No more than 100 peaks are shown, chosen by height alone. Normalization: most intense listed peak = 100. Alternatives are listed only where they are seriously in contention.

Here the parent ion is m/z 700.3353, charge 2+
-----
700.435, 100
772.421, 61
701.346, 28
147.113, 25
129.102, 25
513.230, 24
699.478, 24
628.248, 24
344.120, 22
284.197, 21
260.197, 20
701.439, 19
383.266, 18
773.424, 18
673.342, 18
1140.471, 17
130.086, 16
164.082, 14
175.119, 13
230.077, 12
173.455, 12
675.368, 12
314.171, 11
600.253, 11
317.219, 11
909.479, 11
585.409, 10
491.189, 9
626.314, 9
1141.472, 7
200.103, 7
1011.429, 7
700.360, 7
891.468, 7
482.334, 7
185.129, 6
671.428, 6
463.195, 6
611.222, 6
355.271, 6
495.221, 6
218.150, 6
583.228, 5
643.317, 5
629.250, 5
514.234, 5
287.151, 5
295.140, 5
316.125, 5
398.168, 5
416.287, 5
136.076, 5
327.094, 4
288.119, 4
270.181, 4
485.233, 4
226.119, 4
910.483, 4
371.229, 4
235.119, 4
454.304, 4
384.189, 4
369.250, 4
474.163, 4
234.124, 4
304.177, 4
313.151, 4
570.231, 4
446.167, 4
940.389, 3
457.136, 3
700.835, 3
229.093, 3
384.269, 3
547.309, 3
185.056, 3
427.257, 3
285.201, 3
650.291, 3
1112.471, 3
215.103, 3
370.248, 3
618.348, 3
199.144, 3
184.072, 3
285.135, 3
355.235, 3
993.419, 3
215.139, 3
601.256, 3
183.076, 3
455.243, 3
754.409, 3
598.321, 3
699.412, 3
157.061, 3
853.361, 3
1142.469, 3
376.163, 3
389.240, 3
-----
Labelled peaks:
- 147.11: y1+
- 260.20: y2+
- 389.24: y3+
- 547.31: y5+
- 618.35: y6+
- 675.37: y7+
- 772.42: y8+
- 909.48: y9+
- 455.24: y9++
- 230.08: b2+
- 344.12: b3+
- 491.19: b4+
- 628.25: b5+
- 853.36: b8+
- 940.39: b9+
- 1011.43: b10+
- 1140.47: b11+
- 129.10: y1-H2O+
- 130.09: y1-NH3+
- 371.23: y3-H2O+
- 754.41: y8-H2O+
- 891.47: y9-H2O+
- 327.09: b3-NH3+
- 474.16: b4-NH3+
- 611.22: b5-NH3+
- 993.42: b10-H2O+
- 316.13: a3+
- 463.20: a4+
- 600.25: a5+
- 1112.47: a11+
- 226.12: internal-PGA
- 229.09: internal-NN
- 235.12: internal-HP
- 285.14: internal-FH
- 288.12: internal-SAE
- 313.15: internal-PGAS
- 314.17: internal-AEI
- 376.16: internal-NNF
- 384.19: internal-PGASA
- 513.23: internal-PGASAE
- 514.23: internal-PGASAE M+1
- 601.26: a5+ M+1
- 629.25: b5+ M+1
- 773.42: y8+ M+1
- 910.48: y9+ M+1
- 1141.47: b11+ M+1
- 1142.47: b11+ M+2
Best candidate: DNNFHPGASAEIK - very strong
Modifications: none
Formula: C60H90N18O21
Bonds covered: 11 of 12
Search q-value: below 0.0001
Protein: Phenylalanine--tRNA ligase beta subunit (pheT, A0A323TWX5)
Organism: Fusobacterium nucleatum

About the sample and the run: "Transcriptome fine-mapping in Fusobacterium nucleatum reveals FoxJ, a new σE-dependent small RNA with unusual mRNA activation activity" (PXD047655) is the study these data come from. Sample species: Fusobacterium nucleatum subsp. nucleatum ATCC 23726. Experimental condition: strain: ATCC 23726; material: cells; genome: NZ_CP028109.1. Proteins were cut into peptides with trypsin. Mass spectrometer Orbitrap Fusion, fragmentation HCD.